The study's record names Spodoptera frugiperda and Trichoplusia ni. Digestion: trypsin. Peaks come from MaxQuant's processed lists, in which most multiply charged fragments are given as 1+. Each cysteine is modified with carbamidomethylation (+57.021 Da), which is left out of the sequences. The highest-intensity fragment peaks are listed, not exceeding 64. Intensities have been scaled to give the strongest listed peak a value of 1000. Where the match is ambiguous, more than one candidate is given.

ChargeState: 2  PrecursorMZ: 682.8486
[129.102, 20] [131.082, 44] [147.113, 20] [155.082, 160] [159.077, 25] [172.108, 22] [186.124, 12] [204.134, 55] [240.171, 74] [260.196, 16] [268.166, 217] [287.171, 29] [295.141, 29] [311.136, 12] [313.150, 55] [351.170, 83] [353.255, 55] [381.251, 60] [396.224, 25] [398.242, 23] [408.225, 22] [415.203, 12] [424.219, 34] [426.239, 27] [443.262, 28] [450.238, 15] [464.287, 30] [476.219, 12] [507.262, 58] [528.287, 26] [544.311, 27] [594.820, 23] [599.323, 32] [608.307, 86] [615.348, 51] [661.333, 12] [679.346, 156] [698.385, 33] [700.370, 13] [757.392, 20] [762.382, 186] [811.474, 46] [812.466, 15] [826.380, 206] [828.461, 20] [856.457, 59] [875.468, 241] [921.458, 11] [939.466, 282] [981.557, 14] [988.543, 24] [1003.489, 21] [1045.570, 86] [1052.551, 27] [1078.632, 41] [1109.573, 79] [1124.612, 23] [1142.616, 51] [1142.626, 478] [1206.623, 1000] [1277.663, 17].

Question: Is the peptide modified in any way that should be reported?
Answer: Yes, oxidation on M7 and oxidation on M12.

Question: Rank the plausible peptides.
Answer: SAPGIIM[+15.9949]ATGVM[+15.9949]GK
Reliability: 99%

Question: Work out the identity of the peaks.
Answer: 129.102 -> y(1)-H2O; 131.082 -> a(2); 147.113 -> y(1); 155.082 -> int. PG; 159.077 -> b(2); 186.124 -> y(2)-H2O; 204.134 -> y(2); 268.166 -> int. PGI; 287.171 -> y(3)-CH4SO; 295.141 -> b(4)-H2O; 313.150 -> b(4); 351.170 -> y(3); 381.251 -> int. PGII; 398.242 -> a(5); 408.225 -> b(5)-H2O; 426.239 -> b(5); 443.262 -> y(5)-CH4SO; 450.238 -> y(4); 507.262 -> y(5); 528.287 -> int. PGIIM[+15.9949]; 544.311 -> y(6)-CH4SO; 599.323 -> int. PGIIM[+15.9949]A; 608.307 -> y(6); 615.348 -> y(7)-CH4SO; 661.333 -> y(7)-H2O; 679.346 -> y(7); 757.392 -> b(8); 762.382 -> y(8)-CH4SO; 826.380 -> y(8); 875.468 -> y(9)-CH4SO; 921.458 -> y(9)-H2O; 939.466 -> y(9); 1045.570 -> y(11)-CH4SO; 1052.551 -> y(10); 1109.573 -> y(11); 1142.626 -> y(12)-CH4SO; 1206.623 -> y(12); 1277.663 -> y(13)

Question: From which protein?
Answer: Sortilin-related receptor (LOC118267786, A0A9R0D2J0, Spodoptera frugiperda), residues 677 to 690; number of other genes with the same peptide: 2.

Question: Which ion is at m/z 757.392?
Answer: Peak at m/z 757.392, assigned b(8): the first 8 residues (SAPGIIMA), charge 1+.

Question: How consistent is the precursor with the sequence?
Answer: -1.0 ppm, based on a calculated m/z of 682.8493.